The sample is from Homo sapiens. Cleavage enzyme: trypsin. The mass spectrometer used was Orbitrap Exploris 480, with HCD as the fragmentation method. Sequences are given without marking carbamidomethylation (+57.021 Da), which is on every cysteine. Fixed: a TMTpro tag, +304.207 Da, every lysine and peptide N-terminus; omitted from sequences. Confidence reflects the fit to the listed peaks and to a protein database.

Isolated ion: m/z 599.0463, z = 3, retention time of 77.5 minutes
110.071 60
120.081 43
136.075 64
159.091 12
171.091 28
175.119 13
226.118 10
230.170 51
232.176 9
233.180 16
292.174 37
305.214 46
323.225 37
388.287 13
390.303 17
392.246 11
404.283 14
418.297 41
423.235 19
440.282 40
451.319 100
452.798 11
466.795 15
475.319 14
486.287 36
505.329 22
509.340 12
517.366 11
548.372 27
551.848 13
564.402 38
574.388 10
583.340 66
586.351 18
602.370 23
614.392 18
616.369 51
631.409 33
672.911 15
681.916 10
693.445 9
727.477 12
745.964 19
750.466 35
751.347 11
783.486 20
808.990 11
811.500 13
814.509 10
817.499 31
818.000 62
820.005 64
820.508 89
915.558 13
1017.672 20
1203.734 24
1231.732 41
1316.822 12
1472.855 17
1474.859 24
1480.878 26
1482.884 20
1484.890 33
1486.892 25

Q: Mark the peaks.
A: y1 +K = 451.319, y2 +L = 564.402, y3 +E = 693.445, y4 +G = 750.466, b6²⁺ = 466.795, b8²⁺ +LG = 551.848, b9 +E = 1231.732, b9²⁺ = 616.369, b10²⁺ +L = 672.911, y9-H2O = 1203.734, y9-H2O²⁺ = 602.370, b3-NH3 = 614.392, b4-NH3 = 727.477, b5-NH3 = 814.509, b6-NH3 = 915.558, whole tag = 305.214

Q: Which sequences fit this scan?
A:
#1 RLGLSTLGELK	0.99

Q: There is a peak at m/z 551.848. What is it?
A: What appears at m/z 551.848 is b8²⁺, namely the first 8 residues (RLGLSTLG), charge 2+.